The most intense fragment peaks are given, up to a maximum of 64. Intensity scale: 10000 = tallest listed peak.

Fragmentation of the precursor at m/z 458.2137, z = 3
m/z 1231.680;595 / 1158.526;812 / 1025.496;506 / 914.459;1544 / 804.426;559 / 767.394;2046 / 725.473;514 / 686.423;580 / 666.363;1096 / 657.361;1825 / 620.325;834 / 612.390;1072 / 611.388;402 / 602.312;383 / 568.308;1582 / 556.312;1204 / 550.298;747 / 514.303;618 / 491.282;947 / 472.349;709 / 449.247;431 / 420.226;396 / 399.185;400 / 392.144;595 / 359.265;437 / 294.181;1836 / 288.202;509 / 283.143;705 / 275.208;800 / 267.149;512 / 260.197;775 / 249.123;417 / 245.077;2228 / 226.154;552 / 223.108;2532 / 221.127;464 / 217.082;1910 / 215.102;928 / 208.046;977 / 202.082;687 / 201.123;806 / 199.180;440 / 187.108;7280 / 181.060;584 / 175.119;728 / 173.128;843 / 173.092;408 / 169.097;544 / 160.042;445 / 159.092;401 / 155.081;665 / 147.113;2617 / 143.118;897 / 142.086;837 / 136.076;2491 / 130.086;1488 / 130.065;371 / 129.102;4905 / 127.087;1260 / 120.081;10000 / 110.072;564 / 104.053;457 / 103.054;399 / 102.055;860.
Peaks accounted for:
mz,ion
102.055,immonium E
120.081,immonium F
129.102,y(1)-H2O
130.086,y(1)-NH3
147.113,y(1)
187.108,a(2)
215.102,b(2)
275.208,y(2)
392.144,int DEF
491.282,y(4)
602.312,y(5)-H2O
620.325,y(5)
767.394,y(6)
914.459,y(7)
1025.496,y(8)-H2O
1158.526,y(9)
Putative peptide: DVDEFFESEKK
Confidence: high, 99%
Modifications: none | Molecular formula: C61H89N13O23 | Theoretical neutral mass: 1371.6194 Da | Precursor error: -0.1 ppm | Protein match: Sorting nexin (NEMVEDRAFT_v1g161158, A7RP73) | Residues: 193-203 | Residues whose order the peaks leave open: D1-V2, D3-E4, S8-E9

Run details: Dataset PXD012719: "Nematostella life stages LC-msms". Sampled organism(s): Nematostella vectensis. Proteolytic enzyme: trypsin. MS instrument: Q Exactive. These are deconvoluted peaks, so an ion of higher charge, the precursor included, can appear at its 1+ m/z.